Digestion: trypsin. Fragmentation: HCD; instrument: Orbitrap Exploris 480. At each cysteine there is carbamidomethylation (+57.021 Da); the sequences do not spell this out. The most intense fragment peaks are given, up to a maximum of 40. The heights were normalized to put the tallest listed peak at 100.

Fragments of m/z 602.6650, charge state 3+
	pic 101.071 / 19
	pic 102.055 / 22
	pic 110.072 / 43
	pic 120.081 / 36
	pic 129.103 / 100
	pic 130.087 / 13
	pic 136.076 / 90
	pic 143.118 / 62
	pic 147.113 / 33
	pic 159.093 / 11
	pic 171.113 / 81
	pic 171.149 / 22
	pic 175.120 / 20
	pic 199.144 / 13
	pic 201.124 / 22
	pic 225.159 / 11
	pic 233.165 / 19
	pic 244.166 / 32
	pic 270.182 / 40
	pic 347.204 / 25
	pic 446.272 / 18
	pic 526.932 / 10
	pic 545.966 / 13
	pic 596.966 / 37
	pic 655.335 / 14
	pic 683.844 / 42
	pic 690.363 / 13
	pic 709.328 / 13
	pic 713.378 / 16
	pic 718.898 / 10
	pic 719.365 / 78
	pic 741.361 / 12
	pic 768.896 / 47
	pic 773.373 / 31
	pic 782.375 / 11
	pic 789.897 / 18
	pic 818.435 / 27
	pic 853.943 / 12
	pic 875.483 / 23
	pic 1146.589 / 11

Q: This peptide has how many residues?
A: Residue count: 19.

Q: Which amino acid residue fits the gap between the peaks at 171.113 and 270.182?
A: Gap: 99.069 | Match: valine (V) | Residue mass: 99.068

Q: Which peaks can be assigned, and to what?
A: 147.113 (y1 +K), 690.363 (y7), 875.483 (y9 +GK), 1146.589 (y12 +GDV), 655.335 (y13++ +Y), 683.844 (y14++ +G), 719.365 (y15++ +A), 768.896 (y16++ +V), 818.435 (y17++ +V), 853.943 (y18++ +A), 171.113 (b2 +VA), 270.182 (b3 +V), 129.103 (y1-H2O), 130.087 (y1-NH3), 143.118 (a2), 171.149 (internal-VV-CO), 199.144 (internal-VV), 136.076 (imm(Y))

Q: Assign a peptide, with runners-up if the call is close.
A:
1. VAVVAGYGDVGKGCAAALK (confidence 90%)

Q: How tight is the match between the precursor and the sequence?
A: Theoretical m/z = 602.6575, thus error = +12.5 ppm.

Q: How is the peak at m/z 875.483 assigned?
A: m/z: 875.483 | Ion: y9 | Description: the last 9 residues (GKGCAAALK), charge 1+

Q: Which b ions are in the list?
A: b2 and b3.

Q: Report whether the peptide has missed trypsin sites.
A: 1, located after K12.